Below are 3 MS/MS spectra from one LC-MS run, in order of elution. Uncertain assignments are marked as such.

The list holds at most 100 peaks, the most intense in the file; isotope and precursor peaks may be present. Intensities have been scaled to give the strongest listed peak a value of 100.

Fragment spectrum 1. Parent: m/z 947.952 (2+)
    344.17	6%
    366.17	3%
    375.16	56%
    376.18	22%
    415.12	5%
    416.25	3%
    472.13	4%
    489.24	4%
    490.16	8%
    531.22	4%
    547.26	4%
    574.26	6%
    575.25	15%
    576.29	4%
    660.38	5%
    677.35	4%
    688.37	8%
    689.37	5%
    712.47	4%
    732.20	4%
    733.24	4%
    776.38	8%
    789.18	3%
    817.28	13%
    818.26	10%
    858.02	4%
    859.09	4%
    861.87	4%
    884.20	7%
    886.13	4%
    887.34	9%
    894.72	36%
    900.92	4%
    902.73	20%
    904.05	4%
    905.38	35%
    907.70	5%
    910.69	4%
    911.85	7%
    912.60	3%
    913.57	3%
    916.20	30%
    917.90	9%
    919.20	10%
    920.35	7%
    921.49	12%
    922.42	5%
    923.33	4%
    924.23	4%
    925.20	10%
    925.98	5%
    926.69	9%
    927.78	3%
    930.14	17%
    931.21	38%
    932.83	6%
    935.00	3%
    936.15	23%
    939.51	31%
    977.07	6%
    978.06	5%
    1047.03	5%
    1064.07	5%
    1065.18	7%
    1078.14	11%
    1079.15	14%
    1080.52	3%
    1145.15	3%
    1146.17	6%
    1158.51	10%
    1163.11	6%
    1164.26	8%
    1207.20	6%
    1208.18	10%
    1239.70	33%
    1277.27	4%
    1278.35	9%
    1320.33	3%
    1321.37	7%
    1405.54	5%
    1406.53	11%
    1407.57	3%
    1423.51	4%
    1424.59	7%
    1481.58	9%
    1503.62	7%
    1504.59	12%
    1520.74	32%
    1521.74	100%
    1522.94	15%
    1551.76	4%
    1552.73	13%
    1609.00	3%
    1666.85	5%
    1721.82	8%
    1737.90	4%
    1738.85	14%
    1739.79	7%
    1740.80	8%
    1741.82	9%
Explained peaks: 375.16 is y3 +SIR, 490.16 is y4 +N(deam), 732.20 is y6 +NQ, 1078.14 is y9 +C(cam)SV, 1551.76 is y13, 776.38 is y13(2+), 344.17 is b1 +(tmt)-N, 415.12 is b2 +A, 575.25 is b3 +C(cam), 688.37 is b4 +I, 817.28 is b5 +E, 1405.54 is b10, 1520.74 is b11 +N(deam), 472.13 is y4-18, 1503.62 is b11-17, 547.26 is a3, 660.38 is a4, 576.29 is b3 M+1, 689.37 is b4 M+1
Top candidate: (tmt)-NAC(cam)IEC(cam)SVNQN(deam)SIR [highly likely, 95%]

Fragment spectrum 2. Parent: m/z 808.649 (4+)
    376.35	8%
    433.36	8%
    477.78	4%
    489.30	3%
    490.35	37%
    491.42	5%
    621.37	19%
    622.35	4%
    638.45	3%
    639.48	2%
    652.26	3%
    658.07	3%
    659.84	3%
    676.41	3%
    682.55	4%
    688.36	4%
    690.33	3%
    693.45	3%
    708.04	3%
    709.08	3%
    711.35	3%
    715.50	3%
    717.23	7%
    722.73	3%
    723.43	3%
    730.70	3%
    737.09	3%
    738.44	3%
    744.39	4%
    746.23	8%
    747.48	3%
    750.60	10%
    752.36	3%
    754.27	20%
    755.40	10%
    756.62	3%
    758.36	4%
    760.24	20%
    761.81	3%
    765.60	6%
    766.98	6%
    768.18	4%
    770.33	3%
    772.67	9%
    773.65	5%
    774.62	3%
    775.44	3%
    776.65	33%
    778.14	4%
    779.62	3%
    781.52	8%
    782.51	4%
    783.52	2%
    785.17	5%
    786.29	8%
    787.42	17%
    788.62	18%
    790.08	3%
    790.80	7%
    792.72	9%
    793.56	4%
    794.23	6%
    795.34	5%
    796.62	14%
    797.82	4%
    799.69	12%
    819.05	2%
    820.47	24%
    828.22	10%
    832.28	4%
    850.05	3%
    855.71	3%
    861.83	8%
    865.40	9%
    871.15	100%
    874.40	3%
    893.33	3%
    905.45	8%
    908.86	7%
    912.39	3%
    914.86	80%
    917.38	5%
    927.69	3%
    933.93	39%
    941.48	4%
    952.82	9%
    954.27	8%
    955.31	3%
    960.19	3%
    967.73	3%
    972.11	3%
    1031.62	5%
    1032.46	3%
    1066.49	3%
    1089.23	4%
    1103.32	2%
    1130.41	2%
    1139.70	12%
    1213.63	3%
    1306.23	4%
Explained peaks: 376.35 is y1 +K(tmt), 433.36 is y2 +G, 490.35 is y3 +G, 621.37 is y4 +M, 750.60 is y5 +E, 820.47 is b13(2+), 1139.70 is b19(2+), 760.24 is b19(3+), 828.22 is b21(3+) +FG, 914.86 is b23(3+) +EM, 933.93 is b24(3+) +G, 952.82 is b25(3+) +G, 491.42 is y3 M+1, 622.35 is y4 M+1
Top candidate: (tmt)-SNQLFN(deam)GHGGHIM(ox)PPTQSQFGEMGGK(tmt) [more likely than not, 80%] or (tmt)-SN(deam)QLFNGHGGHIM(ox)PPTQSQFGEMGGK(tmt) [less likely, 10%]

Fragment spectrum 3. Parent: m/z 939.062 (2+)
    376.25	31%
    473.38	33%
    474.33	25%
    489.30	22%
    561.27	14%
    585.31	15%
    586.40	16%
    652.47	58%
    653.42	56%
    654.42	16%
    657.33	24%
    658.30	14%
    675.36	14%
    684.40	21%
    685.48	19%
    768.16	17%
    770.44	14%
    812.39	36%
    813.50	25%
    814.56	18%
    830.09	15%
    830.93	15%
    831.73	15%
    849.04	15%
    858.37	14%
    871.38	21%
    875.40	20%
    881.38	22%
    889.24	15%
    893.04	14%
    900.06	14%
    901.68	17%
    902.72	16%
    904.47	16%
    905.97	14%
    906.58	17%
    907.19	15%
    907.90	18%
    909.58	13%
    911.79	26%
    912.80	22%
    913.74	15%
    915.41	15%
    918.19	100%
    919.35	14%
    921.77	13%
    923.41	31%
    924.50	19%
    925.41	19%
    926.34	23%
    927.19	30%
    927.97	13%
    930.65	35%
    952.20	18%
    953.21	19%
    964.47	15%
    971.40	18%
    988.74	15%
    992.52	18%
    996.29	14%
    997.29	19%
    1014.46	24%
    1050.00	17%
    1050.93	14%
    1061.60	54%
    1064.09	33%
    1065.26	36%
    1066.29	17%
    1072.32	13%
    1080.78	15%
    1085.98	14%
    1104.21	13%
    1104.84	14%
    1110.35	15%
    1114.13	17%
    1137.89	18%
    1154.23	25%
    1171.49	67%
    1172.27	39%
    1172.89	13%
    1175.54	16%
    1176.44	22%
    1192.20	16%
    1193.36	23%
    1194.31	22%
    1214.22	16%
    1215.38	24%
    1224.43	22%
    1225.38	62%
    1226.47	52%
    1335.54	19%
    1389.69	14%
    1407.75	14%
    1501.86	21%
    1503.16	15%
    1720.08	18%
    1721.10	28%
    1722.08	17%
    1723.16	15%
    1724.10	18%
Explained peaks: no ion series assigned
Top candidate: not identified

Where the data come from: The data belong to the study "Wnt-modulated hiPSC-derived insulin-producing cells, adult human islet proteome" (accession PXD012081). The sample analysed here came from Homo sapiens. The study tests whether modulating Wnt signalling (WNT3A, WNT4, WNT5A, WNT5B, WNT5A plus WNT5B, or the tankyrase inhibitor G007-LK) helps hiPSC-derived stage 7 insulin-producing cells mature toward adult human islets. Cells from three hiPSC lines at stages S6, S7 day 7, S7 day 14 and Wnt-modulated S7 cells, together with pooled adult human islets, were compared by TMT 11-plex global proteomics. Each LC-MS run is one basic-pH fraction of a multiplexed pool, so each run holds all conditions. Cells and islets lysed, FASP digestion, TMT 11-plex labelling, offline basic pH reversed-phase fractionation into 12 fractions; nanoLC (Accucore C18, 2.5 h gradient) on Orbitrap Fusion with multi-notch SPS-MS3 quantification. The sample: run type: fraction series; material: hiPSC-derived pancreatic endocrine cells and adult pancreatic islets (mixed in TMT pool); extract: basic pH reversed-phase peptide fraction. Digestion was done with trypsin. Precursors were fragmented using CID; instrument: Orbitrap Fusion. The fragment scans are low resolution (about ±0.5 m/z).